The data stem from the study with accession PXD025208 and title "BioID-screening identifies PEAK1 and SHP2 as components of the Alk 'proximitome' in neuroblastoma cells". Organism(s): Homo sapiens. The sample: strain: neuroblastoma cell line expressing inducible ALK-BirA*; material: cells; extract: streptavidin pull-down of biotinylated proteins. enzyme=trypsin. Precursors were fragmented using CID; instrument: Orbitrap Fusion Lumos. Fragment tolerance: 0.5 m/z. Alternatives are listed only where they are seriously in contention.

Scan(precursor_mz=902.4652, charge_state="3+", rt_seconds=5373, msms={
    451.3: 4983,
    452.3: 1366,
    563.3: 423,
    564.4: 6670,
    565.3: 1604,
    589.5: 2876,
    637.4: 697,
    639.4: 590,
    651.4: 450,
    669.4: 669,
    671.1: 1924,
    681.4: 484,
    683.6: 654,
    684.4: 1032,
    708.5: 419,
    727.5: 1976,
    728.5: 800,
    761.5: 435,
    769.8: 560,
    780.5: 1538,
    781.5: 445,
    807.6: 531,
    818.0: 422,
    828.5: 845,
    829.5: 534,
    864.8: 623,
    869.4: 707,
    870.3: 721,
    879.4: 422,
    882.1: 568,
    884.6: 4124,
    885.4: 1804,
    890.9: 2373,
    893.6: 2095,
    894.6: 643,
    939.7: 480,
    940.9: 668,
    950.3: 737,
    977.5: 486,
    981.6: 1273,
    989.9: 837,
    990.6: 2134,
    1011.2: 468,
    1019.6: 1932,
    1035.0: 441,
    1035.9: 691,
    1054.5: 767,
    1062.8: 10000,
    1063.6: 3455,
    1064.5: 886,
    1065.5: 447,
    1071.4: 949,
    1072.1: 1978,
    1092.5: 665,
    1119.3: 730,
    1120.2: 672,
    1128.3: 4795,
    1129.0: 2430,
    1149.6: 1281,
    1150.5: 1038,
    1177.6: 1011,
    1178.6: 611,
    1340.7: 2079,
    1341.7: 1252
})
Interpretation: [TMTpro]-TFQVLGNLYSEGDC[Methylthio]TYLK[TMTpro], very strong, 99%
Monoisotopic mass: 2704.3738 Da; Backbone bonds with an ion: 12 of 17; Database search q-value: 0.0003; From protein: Methylcrotonoyl-CoA carboxylase subunit alpha, mitochondrial (MCCC1, Q96RQ3); Location: 582-599; Species: Homo sapiens; Precursor neutral mass: 2704.374 Da
Peak identities:
y1	451.3
y1 isotope	452.3
y2	564.4
y2 isotope	565.3
b8++	589.5
b9++	671.1
b3	681.4
y9++	683.6
y3	727.5
y3 isotope	728.5
b4	780.5
b4 isotope	781.5
b12++	807.6
y4	828.5
y4 isotope	829.5
b13++	864.8
y12-H2O++	869.4
b5	893.6
b5 isotope	894.6
y5	977.5
b15++	989.9
b16-H2O++	1062.8
b16++	1071.4
y6	1092.5
b17++	1128.3
y7	1149.6
b8	1177.6
b8 isotope	1178.6
b9	1340.7
b9 isotope	1341.7